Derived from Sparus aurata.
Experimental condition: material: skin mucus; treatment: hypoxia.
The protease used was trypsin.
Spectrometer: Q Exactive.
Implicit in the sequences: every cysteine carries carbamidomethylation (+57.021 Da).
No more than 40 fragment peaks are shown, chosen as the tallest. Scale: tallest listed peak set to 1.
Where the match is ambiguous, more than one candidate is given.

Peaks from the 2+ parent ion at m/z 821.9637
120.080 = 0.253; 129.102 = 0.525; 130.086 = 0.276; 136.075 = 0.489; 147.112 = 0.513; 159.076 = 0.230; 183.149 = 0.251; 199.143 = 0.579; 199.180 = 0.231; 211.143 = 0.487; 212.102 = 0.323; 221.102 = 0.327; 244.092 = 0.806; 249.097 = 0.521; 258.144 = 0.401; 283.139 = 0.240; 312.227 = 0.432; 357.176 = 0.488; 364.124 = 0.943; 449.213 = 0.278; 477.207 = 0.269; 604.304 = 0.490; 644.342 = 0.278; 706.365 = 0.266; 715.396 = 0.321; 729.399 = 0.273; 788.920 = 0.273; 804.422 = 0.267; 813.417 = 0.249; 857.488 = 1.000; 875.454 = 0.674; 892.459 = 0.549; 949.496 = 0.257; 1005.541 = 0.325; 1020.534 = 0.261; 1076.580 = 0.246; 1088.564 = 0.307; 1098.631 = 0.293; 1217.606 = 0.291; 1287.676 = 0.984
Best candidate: SAVSTVAAVPGMGVGLVK
Reliability: fairly high, 90%
Bonds covered: 5 of 17
Protein match: Transmembrane protein 263 (TMEM263, A0A671XP41)
Neutral mass: 1641.913 Da
Marked peaks: 147.11: y1; 857.49: y9; 1098.63: y12; 159.08: b2; 258.14: b3; 129.10: y1-H2O; 130.09: y1-NH3
Apparently also in the isolation window: QDLPNALSVTELTDK/2 at m/z 822.43, with 244.09: b2; 357.18: b3; 706.37: y6; 892.46: y8; 1005.54: y9; 1076.58: y10; 1287.68: y12